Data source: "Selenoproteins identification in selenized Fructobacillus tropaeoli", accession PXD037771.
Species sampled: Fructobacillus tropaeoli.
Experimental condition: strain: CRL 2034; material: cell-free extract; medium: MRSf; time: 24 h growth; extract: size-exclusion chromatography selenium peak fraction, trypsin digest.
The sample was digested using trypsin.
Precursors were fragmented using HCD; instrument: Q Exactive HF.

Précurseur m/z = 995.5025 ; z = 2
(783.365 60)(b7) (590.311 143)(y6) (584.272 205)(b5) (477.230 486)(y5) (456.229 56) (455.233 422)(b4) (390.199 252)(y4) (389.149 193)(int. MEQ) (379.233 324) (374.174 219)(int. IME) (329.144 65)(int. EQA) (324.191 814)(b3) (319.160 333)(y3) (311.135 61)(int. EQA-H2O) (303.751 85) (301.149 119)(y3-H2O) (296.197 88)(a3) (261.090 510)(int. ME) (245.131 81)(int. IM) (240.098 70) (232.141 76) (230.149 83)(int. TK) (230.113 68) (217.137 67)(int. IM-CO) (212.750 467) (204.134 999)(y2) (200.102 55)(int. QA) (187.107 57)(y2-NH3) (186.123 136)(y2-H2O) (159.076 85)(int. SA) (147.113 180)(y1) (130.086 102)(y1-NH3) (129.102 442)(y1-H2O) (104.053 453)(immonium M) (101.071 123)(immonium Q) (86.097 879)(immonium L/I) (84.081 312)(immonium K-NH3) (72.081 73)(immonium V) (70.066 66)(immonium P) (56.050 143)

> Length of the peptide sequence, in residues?
Length: 18 residues.

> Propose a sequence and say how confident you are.
(-17.03)-QVIMEQATKPYQISADGK
Confidence: secure

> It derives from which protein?
MMPL/SSD domain (R53137_KAKDMLNK_01120, A0ABM9MXN6), residues 498 to 515 (other genes whose proteins hold it: 1).